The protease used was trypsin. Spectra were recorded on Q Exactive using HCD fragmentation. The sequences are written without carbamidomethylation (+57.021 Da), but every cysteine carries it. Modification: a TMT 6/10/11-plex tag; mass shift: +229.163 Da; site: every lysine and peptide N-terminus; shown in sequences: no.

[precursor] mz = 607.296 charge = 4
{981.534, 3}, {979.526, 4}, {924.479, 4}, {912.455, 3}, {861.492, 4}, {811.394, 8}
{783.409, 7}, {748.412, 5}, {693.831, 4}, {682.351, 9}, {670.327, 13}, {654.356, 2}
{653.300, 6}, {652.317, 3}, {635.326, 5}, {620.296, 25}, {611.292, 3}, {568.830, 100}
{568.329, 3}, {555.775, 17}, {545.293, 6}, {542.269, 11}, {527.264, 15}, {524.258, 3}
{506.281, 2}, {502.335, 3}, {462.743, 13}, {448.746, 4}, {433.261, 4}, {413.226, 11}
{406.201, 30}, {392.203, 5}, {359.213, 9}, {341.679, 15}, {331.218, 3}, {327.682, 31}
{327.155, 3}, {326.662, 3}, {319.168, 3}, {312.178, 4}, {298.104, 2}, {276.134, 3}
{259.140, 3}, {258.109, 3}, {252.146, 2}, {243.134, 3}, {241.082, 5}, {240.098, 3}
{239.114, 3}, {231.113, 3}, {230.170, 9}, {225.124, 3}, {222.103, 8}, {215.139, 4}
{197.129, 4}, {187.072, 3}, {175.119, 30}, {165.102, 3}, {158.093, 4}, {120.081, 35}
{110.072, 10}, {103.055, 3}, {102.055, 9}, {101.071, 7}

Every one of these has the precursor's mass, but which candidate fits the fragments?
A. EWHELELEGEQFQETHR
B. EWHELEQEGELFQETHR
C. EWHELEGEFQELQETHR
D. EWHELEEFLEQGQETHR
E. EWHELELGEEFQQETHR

Best fit: C

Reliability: 99%
Fragment annotation:
| m/z | ion |
|---|---|
| 175.119 | y1 |
| 312.178 | y2 |
| 413.226 | y3 |
| 542.269 | y4 |
| 670.327 | y5 |
| 783.409 | y6 |
| 912.455 | y7 |
| 359.213 | b1 |
| 545.293 | b2 |
| 682.351 | b3 |
| 341.679 | b3++ |
| 811.394 | b4 |
| 406.201 | b4++ |
| 924.479 | b5 |
| 462.743 | b5++ |
| 527.264 | b6++ |
| 555.775 | b7++ |
| 620.296 | b8++ |
| 693.831 | b9++ |
| 158.093 | y1-NH3 |
| 524.258 | y4-H2O |
| 652.317 | y5-H2O |
| 653.300 | y5-NH3 |
| 326.662 | y5-H2O++ |
| 327.155 | y5-NH3++ |
| 611.292 | b8-H2O++ |
| 331.218 | a1 |
| 654.356 | a3 |
| 187.072 | int(EG) |
| 215.139 | int(EL-CO) |
| 225.124 | int(EL-H2O) |
| 239.114 | int(TH) |
| 240.098 | int(QE-H2O) |
| 243.134 | int(EL) |
| 258.109 | int(QE) |
| 276.134 | int(FQ) |
| 101.071 | imm(Q) |
| 102.055 | imm(E) |
| 110.072 | imm(H) |
| 120.081 | imm(F) |
| 230.170 | intact tag |